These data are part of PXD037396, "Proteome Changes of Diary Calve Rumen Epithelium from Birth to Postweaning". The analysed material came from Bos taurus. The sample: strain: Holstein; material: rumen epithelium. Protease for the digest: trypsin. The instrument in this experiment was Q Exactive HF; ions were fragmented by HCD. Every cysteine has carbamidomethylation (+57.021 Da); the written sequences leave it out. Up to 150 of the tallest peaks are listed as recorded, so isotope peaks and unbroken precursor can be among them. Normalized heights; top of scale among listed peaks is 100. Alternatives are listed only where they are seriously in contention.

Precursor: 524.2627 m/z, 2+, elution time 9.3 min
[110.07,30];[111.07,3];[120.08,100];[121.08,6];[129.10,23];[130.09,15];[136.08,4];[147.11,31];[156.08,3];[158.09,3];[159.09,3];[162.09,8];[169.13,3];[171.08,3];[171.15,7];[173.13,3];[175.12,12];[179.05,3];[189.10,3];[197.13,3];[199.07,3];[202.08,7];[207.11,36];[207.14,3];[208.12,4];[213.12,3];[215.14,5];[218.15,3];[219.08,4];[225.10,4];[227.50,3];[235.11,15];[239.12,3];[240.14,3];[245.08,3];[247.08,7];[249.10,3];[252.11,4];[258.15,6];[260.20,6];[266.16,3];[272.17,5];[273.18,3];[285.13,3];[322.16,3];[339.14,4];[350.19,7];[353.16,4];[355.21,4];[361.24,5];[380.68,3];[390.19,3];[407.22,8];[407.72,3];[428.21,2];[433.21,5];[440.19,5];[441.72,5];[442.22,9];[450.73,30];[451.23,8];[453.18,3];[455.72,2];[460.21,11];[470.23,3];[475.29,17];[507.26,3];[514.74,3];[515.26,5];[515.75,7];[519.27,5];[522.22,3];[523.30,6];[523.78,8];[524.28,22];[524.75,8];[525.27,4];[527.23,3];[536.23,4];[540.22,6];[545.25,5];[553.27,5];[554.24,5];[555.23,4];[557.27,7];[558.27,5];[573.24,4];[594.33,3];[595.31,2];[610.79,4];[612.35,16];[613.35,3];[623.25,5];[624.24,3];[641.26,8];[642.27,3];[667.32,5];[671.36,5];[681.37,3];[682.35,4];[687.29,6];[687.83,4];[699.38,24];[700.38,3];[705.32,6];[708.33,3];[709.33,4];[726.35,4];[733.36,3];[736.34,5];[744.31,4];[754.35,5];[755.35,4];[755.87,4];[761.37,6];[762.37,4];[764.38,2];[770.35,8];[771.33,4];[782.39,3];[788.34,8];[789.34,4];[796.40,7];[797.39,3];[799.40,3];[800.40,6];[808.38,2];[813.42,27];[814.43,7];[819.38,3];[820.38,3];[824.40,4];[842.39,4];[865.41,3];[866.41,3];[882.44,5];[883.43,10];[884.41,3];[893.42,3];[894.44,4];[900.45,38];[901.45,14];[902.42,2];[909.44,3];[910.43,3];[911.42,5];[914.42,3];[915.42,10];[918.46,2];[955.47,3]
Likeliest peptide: FSNSHNTLK - almost certain
Mods: none
Theoretical neutral mass: 1046.5145 Da
Explained intensity: 59%
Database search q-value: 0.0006
Protein match: Creatine kinase B-type (CKB, Q5EA61)
Termini: one end was not made by the enzyme
Order not fixed by the main ion series: none
Assigned peaks:
* 110.07 = imm H
* 111.07 = imm H M+1
* 120.08 = imm F
* 121.08 = imm F M+1
* 129.10 = y1-18
* 130.09 = y1-17
* 147.11 = y1
* 197.13 = int. TL-18
* 202.08 = int. SN
* 207.11 = a2
* 208.12 = a2 M+1
* 215.14 = int. TL
* 225.10 = int. SH
* 235.11 = b2
* 252.11 = int. HN
* 260.20 = y2
* 339.14 = int. NSH
* 350.19 = y6^2+
* 353.16 = int. HNT
* 361.24 = y3
* 407.22 = y7^2+
* 407.72 = y7^2+ M+1
* 440.19 = int. SHNT
* 441.72 = y8-18^2+
* 442.22 = y8-17^2+
* 450.73 = y8^2+
* 451.23 = y8^2+ M+1
* 453.18 = int. NSHN
* 475.29 = y4
* 515.26 = precursor-18^2+
* 515.75 = precursor-17^2+
* 545.25 = a5
* 555.23 = b5-18
* 573.24 = b5
* 594.33 = y5-18
* 612.35 = y5
* 613.35 = y5 M+1
* 681.37 = y6-18
* 682.35 = y6-17
* 687.29 = b6
* 699.38 = y6
* 700.38 = y6 M+1
* 788.34 = b7
* 789.34 = b7 M+1
* 796.40 = y7-17
* 813.42 = y7
* 814.43 = y7 M+1
* 882.44 = y8-18
* 883.43 = y8-17
* 900.45 = y8
* 901.45 = y8 M+1